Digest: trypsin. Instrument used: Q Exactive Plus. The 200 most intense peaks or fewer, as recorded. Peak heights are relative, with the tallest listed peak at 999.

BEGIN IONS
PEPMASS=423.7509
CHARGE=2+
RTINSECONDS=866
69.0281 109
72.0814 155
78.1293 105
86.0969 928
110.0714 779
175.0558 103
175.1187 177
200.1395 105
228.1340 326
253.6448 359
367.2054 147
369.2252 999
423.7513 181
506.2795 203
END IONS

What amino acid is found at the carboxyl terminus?
Arginine, R.

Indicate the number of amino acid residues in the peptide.
The peptide is 7 residues long.

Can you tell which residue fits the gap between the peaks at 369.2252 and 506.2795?
The peaks are 137.0543 apart, matching histidine (H) with residue mass 137.0589.

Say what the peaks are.
175.1187 y1 +R
369.2252 y3 +PP
506.2795 y4 +H
253.6448 y4²⁺
367.2054 y6²⁺ +NI
228.1340 b2 +LN
200.1395 a2
423.7513 p²⁺
86.0969 immonium L/I
110.0714 immonium H

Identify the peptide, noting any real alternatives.
LNIHPPR (secure, 99%)